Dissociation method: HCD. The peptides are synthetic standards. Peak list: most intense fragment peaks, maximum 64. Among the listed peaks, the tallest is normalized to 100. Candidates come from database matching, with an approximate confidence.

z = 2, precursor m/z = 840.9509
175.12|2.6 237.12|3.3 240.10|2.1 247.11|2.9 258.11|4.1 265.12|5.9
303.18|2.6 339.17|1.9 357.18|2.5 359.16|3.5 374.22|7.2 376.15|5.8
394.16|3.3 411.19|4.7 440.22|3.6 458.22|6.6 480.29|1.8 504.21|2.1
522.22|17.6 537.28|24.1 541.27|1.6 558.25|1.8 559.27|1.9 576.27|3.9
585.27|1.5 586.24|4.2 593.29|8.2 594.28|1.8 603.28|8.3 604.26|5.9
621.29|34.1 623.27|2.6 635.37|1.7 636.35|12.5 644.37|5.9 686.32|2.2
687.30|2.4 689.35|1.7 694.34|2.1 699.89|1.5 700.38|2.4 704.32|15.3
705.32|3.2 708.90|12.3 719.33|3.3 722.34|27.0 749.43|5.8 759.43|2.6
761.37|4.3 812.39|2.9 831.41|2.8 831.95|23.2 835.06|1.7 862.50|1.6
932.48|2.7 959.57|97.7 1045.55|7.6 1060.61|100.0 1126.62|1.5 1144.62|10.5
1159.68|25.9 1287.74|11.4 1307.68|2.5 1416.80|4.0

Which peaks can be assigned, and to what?
y1 +R (175.12); y2 +Q (303.18); y3 +A (374.22); y4 +Y (537.28); y5 +V (636.35); y6 +L (749.43); y7 +L (862.50); y8 +P (959.57); y8++ (480.29); y9 +T (1060.61); y10 +V (1159.68); y11 +Q (1287.74); y11++ (644.37); y12 +E (1416.80); y12++ (708.90); y13++ +T (759.43); b2 +YT (265.12); b3 +E (394.16); b4 +Q (522.22); b5 +V (621.29); b6 +T (722.34); b8 +PL (932.48); b9 +L (1045.55); b10 +V (1144.62); b11 +Y (1307.68); y11-H2O++ (635.37); y12-H2O++ (699.89); y12-NH3++ (700.38); b2-H2O (247.11); b3-H2O (376.15); b4-H2O (504.21); b5-H2O (603.28); b5-NH3 (604.26); b6-H2O (704.32); b6-NH3 (705.32); b10-H2O (1126.62); a2 (237.12); a5 (593.29); a6 (694.34); p-H2O++ (831.95); int. EQ-H2O (240.10); int. EQ (258.11); int. EQV-H2O (339.17); int. EQV (357.18); int. TEQ (359.16); int. TEQV (458.22)

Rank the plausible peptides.
YTEQVTPLLVYAQR
Confidence: secure

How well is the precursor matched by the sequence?
The deviation from the calculated m/z of 840.9514 is -0.6 ppm.

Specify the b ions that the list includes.
b2, b3, b4, b5, b6, b8, b9, b10 and b11.